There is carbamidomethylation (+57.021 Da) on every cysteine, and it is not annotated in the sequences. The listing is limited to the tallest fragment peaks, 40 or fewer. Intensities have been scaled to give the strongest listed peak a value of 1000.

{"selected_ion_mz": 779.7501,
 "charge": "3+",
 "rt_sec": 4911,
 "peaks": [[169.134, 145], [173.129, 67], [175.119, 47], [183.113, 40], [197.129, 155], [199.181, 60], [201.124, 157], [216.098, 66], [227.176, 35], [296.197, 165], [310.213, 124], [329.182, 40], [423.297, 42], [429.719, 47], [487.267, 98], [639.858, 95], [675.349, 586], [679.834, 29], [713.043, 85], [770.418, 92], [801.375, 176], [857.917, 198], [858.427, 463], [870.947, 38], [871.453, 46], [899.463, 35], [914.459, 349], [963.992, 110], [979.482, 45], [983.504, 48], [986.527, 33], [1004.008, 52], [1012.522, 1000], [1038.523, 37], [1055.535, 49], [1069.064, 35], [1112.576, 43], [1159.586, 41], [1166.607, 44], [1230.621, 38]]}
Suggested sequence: LSIPVLLNEDEQKPSEEQLR (prob. 99%)
Error: +2.6 ppm | Explained intensity: 84% | Cleavages seen: 11 of 19
Fragment matches:
internal PV-CO: 169.13
a2: 173.13
y1: 175.12
b2-H2O: 183.11
internal PV: 197.13
internal LL-CO: 199.18
b2: 201.12
internal LL: 227.18
b3-H2O: 296.20
internal IPV: 310.21
internal IPVL: 423.30
y7++: 429.72
y17+++: 675.35
y11++: 679.83
y18+++: 713.04
y13++: 801.38
y14++: 857.92
y7: 858.43
y15++: 914.46
y16++: 963.99
y8: 986.53
y17-NH3++: 1004.01
y17++: 1012.52
y18++: 1069.06
y19++: 1112.58

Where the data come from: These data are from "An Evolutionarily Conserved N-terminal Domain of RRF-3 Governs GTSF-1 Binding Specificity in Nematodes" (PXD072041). The study covers Caenorhabditis briggsae and Pristionchus pacificus. Conditions of this sample: material: whole animals (gravid adults); genotype: wild type; treatment: IgG control (rabbit IgG); time: adult; extract: immunoprecipitation. Peptides were produced with trypsin as the protease. Mass spectrometer: Q Exactive Plus. Fragmentation method: HCD.